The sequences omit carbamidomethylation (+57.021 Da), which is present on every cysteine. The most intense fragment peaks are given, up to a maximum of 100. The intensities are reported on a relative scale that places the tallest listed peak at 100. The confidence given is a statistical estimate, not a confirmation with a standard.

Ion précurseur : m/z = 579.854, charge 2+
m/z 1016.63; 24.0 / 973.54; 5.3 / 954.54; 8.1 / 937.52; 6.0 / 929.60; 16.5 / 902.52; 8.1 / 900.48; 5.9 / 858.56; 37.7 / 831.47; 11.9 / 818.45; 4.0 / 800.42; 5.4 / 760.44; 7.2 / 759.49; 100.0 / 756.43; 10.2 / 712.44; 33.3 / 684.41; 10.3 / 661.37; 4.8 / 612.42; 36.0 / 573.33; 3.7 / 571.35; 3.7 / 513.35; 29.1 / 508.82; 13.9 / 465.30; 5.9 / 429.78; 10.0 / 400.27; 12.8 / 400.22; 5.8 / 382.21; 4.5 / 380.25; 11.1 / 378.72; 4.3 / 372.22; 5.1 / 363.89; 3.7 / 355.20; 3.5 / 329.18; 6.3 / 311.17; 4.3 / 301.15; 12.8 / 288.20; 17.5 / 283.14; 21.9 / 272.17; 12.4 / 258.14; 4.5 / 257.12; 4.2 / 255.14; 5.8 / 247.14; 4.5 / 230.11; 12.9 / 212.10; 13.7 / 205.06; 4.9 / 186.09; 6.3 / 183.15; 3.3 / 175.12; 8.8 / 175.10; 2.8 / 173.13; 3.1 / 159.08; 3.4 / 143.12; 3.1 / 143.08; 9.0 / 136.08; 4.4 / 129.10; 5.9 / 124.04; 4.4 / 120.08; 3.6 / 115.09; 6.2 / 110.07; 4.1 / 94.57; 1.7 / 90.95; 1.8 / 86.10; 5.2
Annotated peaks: 175.12 = y1 +R | 272.17 = y2 +P | 400.27 = y3 +K | 513.35 = y4 +L | 612.42 = y5 +V | 759.49 = y6 +F | 380.25 = y6++ | 858.56 = y7 +V | 429.78 = y7++ | 929.60 = y8 +A | 465.30 = y8++ | 1016.63 = y9 +S | 508.82 = y9++ | 143.08 = b2 +AA | 230.11 = b3 +S | 301.15 = b4 +A | 400.22 = b5 +V | 255.14 = y2-NH3 | 212.10 = b3-H2O | 283.14 = b4-H2O | 382.21 = b5-H2O | 115.09 = a2 | 372.22 = a5 | 159.08 = int AS | 258.14 = int SAV | 329.18 = int ASAV | 86.10 = Imm-L/I | 120.08 = Imm-F
ID: AASAVFVLKPR
Certainty: 99%
Runners-up: none
Modifications: none | Elemental formula: C54H91N15O13 | Explained intensity: 67% | Neutral mass: 1157.693 Da | Order not fixed by the main ion series: none

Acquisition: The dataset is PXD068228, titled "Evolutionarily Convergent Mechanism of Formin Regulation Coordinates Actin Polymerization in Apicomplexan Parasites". The sample under study is from Toxoplasma gondii ME49. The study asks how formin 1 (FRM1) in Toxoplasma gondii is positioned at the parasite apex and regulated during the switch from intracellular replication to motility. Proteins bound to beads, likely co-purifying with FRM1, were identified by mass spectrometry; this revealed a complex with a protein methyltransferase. Sample details: strain: ME49; extract: in-gel tryptic digest. Proteolysis: trypsin. Spectra from Orbitrap Eclipse.